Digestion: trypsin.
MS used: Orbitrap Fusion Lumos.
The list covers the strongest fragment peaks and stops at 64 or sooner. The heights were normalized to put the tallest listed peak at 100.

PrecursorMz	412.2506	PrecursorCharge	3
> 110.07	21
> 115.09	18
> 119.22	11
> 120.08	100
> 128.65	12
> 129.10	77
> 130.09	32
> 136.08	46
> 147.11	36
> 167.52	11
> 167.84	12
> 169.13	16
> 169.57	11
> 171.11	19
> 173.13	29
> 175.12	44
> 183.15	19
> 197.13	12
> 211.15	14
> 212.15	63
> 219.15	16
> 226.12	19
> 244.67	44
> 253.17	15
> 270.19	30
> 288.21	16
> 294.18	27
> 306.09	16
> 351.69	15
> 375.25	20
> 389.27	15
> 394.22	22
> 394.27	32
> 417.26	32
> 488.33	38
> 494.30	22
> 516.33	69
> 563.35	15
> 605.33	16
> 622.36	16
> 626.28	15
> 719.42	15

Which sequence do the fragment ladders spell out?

The precursor at m/z 412.2506 with charge 3+ has a neutral mass of 1233.730 Da.

y series, C-terminal end first, starting from the mass of water plus a proton (19.018):
y1 147.11: +128.09 = K
y2 294.18: +147.07 = F
y4 494.30: +200.12 = tentatively L/I + S, or T + V, order unknown
y5 622.36: +128.06 = Q
y6 719.42: +97.06 = P
MH+ exceeds the last y ion by 515.32, corresponding to an unresolved gap

b ladder, read from the N-terminal end, beginning with a proton (1.007):
b2 270.19: +269.18 = tentatively L/I + R, order unknown
b3 417.26: +147.07 = F
b4 516.33: +99.07 = V

Putting the steps together: (269.18 Da)FVPQ(200.12 Da)FK. This is not a full sequence.

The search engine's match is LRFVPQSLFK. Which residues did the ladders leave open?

LR weighs 269.185, for the gap of 269.18.
SL weighs 200.116, for the gap of 200.12.
Its calculated mass is 1233.723 Da, and the precursor gives 1233.730.

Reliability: 0.99
Assigned peaks: 147.11: y(1) | 294.18: y(2) | 494.30: y(4) | 622.36: y(5) | 719.42: y(6) | 270.19: b(2) | 417.26: b(3) | 516.33: b(4) | 129.10: y(1)-H2O | 130.09: y(1)-NH3 | 605.33: y(5)-NH3 | 351.69: y(6)-NH3^2 | 253.17: b(2)-NH3 | 389.27: a(3) | 488.33: a(4) | 120.08: F immonium